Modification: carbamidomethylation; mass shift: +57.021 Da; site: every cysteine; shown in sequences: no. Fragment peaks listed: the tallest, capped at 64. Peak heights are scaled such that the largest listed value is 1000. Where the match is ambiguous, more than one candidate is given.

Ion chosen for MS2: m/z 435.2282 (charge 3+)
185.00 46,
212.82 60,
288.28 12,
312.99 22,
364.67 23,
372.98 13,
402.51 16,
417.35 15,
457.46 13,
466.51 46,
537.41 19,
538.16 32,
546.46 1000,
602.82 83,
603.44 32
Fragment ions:
y7++: 466.51
y8+++: 364.67
y9++: 602.82
y4 or y8++: 546.46
Candidate sequences:
- VICEKQEELR - 50%
- VLCEKQEELR - 50%
Precursor neutral mass: 1302.663 Da

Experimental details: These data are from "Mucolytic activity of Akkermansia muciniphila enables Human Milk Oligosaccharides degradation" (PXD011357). Sample origin: Akkermansia muciniphila ATCC BAA-835. The sample: strain: Muc T (ATCC BAA-835); material: cells; genotype: wild type; medium: basal medium with 0.5% purified mucin; time: 15 h. The proteins underwent trypsin digestion. The instrument in this experiment was LTQ Orbitrap; ions were fragmented by CID. Fragments were measured at unit resolution, so match them within 0.5 m/z.